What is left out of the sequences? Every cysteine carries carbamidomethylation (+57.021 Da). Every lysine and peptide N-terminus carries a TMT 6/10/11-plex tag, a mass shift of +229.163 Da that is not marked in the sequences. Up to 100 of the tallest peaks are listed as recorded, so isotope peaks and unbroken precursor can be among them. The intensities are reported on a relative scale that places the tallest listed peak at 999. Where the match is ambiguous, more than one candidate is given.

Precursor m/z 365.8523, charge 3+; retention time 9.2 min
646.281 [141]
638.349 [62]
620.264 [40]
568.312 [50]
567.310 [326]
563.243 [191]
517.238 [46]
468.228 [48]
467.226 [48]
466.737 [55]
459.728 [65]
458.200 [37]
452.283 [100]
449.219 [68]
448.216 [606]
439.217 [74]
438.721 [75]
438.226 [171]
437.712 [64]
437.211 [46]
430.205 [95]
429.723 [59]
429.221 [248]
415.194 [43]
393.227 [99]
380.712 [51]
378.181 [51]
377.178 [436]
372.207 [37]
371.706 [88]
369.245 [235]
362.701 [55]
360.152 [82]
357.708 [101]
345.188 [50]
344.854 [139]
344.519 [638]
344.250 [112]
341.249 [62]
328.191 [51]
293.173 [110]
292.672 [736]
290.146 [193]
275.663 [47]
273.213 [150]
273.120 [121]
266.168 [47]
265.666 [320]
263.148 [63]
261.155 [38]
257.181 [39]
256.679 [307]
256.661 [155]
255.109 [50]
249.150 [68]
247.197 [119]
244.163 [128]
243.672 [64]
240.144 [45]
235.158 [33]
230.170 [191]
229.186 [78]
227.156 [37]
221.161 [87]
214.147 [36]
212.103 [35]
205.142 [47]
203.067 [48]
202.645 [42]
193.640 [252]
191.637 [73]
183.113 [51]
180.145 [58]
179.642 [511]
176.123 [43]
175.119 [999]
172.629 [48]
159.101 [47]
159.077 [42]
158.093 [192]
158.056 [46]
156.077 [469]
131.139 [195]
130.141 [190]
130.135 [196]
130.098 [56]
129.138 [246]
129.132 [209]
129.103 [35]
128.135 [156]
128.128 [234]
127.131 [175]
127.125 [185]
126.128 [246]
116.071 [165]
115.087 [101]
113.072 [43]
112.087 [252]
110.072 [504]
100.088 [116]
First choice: RM[+15.9949]DASDR
Assignment confidence: secure, 99%
Molecular formula: C39[13C]4H75N14[15N]O16S
Monoisotopic mass: 1094.5341 Da
Precursor mass error: +0.8 ppm
Share of listed intensity explained: 46%
What each peak is:
112.087  Imm-R-NH3
126.128  reporter ion
127.125  reporter ion
127.131  reporter ion
128.128  reporter ion
128.135  reporter ion
129.132  reporter ion
129.138  reporter ion
130.135  reporter ion
130.141  reporter ion
131.139  reporter ion
158.093  y1-NH3
175.119  y1
176.123  y1 isotope
193.640  b1++
230.170  whole tag
273.120  y2-NH3
290.146  y2
344.519  prec-CH4SO+++
344.854  prec-CH4SO+++ isotope
345.188  prec-CH4SO+++ 2nd isotope
360.152  y3-NH3
377.178  y3
378.181  y3 isotope
430.205  y4-H2O
448.216  y4
449.219  y4 isotope
563.243  y5
646.281  y6-CH4SO

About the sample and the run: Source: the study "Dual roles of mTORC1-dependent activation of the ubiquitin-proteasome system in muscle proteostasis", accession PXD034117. This sample is of Mus musculus origin. Sample conditions: material: skeletal muscle. The proteins underwent trypsin digestion. Measured on Q Exactive HF.